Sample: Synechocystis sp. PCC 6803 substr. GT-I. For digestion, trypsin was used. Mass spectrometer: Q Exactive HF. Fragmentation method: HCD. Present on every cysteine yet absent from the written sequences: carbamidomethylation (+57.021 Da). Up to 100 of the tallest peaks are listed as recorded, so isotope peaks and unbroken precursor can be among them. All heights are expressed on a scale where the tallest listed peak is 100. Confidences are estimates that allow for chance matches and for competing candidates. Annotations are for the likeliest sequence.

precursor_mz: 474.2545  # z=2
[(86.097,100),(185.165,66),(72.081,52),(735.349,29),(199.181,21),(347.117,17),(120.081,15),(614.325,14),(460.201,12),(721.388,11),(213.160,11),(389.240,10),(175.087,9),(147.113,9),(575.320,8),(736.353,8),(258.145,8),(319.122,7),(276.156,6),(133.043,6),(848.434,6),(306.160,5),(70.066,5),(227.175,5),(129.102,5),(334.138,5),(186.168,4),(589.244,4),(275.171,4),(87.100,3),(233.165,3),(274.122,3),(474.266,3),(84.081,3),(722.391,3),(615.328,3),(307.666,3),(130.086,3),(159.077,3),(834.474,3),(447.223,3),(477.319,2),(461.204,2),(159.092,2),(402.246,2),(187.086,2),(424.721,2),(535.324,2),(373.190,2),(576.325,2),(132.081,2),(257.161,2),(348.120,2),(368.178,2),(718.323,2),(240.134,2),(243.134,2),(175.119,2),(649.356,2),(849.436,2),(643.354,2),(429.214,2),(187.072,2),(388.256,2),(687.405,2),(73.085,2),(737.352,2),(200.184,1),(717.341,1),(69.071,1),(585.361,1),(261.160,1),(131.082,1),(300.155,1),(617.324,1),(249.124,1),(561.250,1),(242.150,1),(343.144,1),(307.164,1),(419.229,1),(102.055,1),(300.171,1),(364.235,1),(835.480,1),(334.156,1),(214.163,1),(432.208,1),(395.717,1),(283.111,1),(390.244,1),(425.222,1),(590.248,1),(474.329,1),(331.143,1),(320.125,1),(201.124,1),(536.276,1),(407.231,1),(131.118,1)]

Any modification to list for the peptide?
No modifications to list.

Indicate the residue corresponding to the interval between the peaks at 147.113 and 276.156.
Measured gap 129.043 versus residue mass 129.043: a match to glutamate (E).

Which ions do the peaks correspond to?
147.113 y_1; 276.156 y_2; 389.240 y_3; 575.320 y_4; 735.349 y_5; 368.178 y_5^2; 848.434 y_6; 424.721 y_6^2; 213.160 b_2; 373.190 b_3; 129.102 y_1-H2O; 130.086 y_1-NH3; 258.145 y_2-H2O; 717.341 y_5-H2O; 718.323 y_5-NH3; 185.165 a_2; 243.134 int. LE; 274.122 int. IC; 300.171 int. WL; 319.122 int. CW-CO; 347.117 int. CW; 429.214 int. WLE; 460.201 int. ICW; 589.244 int. CWLE; 72.081 Imm-V; 84.081 Imm-K-NH3; 86.097 Imm-L/I; 102.055 Imm-E; 133.043 Imm-C(cam); 159.092 Imm-W; 73.085 Imm-V 13C; 87.100 Imm-L/I 13C; 186.168 a_2 13C; 214.163 b_2 13C; 320.125 int. CW-CO 13C; 348.120 int. CW 13C; 390.244 y_3 13C; 425.222 y_6^2 13C; 461.204 int. ICW 13C; 576.325 y_4 13C; 590.248 int. CWLE 13C; 736.353 y_5 13C; 737.352 y_5 13C2; 849.436 y_6 13C

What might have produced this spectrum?
VICWLEK, secure

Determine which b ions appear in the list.
b2 and b3.

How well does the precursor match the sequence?
Since the calculated m/z is 474.2546, the error works out to -0.2 ppm.

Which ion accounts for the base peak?
At m/z 86.097: Imm-L/I, corresponding to the immonium ion of leucine or isoleucine.

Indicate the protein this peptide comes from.
Glutathione synthetase (gshB, P73493), residues 312 to 318.